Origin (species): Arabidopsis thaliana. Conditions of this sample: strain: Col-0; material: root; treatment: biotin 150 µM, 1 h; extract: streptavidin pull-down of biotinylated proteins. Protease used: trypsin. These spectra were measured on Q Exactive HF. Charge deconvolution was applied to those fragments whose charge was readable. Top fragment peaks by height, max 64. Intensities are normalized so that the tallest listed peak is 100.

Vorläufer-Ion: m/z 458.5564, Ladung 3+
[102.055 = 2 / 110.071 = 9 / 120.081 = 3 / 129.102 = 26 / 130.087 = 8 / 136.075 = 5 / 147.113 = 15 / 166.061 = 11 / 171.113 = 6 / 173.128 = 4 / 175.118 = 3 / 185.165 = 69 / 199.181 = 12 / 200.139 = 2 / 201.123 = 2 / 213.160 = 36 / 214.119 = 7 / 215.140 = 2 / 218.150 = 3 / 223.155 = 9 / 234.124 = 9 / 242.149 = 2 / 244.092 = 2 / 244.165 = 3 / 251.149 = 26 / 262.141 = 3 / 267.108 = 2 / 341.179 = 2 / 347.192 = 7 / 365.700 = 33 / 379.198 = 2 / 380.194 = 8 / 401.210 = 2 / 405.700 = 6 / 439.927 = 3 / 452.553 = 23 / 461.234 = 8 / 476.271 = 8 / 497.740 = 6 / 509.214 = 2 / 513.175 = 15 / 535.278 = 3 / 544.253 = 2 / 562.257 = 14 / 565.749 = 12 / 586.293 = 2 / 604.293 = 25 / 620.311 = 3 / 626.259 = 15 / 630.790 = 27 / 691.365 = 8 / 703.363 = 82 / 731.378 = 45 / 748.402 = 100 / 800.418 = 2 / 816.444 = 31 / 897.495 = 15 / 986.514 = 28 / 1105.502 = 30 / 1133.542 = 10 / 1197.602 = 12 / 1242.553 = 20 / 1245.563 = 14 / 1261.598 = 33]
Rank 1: not identified
Observed mass: 1372.647 Da